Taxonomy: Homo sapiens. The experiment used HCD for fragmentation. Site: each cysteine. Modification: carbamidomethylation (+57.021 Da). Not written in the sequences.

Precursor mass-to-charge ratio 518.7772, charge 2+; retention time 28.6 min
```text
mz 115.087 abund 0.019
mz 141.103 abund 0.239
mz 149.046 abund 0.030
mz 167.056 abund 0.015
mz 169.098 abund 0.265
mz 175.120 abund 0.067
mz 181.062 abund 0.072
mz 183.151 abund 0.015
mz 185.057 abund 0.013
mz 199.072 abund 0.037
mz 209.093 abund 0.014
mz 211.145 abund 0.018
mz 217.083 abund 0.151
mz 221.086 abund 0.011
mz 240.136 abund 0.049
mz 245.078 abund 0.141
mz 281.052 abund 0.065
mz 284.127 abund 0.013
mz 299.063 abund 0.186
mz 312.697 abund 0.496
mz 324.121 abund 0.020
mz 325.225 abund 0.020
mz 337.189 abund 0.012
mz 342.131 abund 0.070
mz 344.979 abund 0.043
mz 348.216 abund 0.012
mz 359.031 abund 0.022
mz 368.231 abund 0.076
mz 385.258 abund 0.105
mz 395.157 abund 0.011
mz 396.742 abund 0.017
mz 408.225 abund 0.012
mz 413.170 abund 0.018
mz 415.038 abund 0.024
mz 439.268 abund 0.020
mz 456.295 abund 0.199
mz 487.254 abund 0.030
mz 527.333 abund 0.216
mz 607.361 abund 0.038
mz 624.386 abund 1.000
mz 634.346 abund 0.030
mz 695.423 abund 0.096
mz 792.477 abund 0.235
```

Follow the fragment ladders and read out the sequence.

In neutral form, the 2+ precursor at m/z 518.7772 has a mass of 1035.540 Da.

The y series goes from the C-terminus, and its starting value is water plus a proton (19.018):
y1 175.120: +156.102 = R
y3 385.258: +210.138 = a gap (could be L/I + P, in either order)
y4 456.295: +71.037 = A
y5 527.333: +71.038 = A
y6 624.386: +97.053 = P
y7 695.423: +71.037 = A
y8 792.477: +97.054 = P
What is left from the last y ion to MH+: 244.07 = a gap (could be D + E, or M(+15.99) + P, in either order)

Take a proton (1.007) as the start and read the b series from the N-terminus:
b2 245.078: +244.071 = a gap (could be D + E, or M(+15.99) + P, in either order)
b3 342.131: +97.053 = P
b4 413.170: +71.039 = A

These singly charged ions give only part of the sequence: {244.071}PAPAA{210.138}R.

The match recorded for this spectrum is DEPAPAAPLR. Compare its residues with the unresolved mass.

DE weighs 244.070, for the gap of 244.071.
PL weighs 210.137, for the gap of 210.138.
Its calculated mass is 1035.535 Da, and the precursor gives 1035.540.

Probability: 99%
Fragment assignments: 141.10 -> int. PA-CO, 169.10 -> int. PA, 175.12 -> y1, 183.15 -> int. PL-CO, 211.15 -> int. PL, 217.08 -> a2, 240.14 -> int. APA, 245.08 -> b2, 312.70 -> y6^2+, 324.12 -> b3-H2O, 337.19 -> int. PAPA, 342.13 -> b3, 348.22 -> y7^2+, 368.23 -> y3-NH3, 385.26 -> y3, 395.16 -> b4-H2O, 396.74 -> y8^2+, 408.23 -> int. PAPAA, 413.17 -> b4, 439.27 -> y4-NH3, 456.30 -> y4, 527.33 -> y5, 607.36 -> y6-NH3, 624.39 -> y6, 695.42 -> y7, 792.48 -> y8